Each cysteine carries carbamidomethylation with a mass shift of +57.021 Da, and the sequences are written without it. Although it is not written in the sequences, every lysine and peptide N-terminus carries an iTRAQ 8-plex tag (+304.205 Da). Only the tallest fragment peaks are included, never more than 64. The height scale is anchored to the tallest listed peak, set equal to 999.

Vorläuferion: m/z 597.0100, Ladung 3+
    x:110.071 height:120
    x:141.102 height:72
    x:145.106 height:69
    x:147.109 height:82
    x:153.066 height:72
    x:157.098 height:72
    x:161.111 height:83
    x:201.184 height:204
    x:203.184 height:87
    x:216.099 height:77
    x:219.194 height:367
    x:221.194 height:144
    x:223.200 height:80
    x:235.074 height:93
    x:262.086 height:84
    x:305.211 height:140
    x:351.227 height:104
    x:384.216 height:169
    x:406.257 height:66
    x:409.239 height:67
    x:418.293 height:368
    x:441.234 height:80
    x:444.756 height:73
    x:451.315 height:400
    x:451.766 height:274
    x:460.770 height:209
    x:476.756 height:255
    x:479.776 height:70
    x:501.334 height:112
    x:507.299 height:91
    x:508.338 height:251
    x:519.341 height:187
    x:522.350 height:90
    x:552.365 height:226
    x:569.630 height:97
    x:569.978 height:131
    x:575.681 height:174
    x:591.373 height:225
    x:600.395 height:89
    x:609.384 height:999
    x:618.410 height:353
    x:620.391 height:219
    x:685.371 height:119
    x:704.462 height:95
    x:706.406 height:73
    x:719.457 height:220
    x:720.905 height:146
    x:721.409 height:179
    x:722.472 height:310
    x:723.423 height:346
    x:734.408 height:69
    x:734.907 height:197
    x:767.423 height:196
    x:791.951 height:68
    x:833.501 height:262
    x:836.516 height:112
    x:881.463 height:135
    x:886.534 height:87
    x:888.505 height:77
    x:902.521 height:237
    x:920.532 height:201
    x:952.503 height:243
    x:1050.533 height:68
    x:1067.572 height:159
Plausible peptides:
  ITVTNSM[+15.9949]LGTK (prob. 90%)
Mods: oxidation on M7 | Calculated mass: 1788.0276 Da | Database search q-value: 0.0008 | Source protein: GAE domain-containing protein (PHATR_13511, B5Y3G8) | Location: 898-908 | Protein's organism: Phaeodactylum tricornutum | Measured neutral mass: 1788.008 Da
Peak labels:
internal TN: 216.099
internal SM[+15.9949]: 235.074
intact tag: 305.211
b1+: 418.293
y1+: 451.315
b2-H2O+: 501.334
b2+: 519.341
y2+: 552.365
prec-CH4SO+++: 575.681
y3-H2O+: 591.373
b3-H2O+: 600.395
y3+: 609.384
b3+: 618.410
y4-H2O+: 704.462
b4+: 719.457
y4+: 722.472
b5+: 833.501
b6-H2O+: 902.521
b6+: 920.532
b7-NH3+: 1050.533
b7+: 1067.572

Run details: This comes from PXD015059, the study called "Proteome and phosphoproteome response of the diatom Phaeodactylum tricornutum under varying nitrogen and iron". Species of origin: Phaeodactylum tricornutum. Conditions of this sample: material: cells. Proteolysis: trypsin. For these measurements the instrument was LTQ Orbitrap Velos.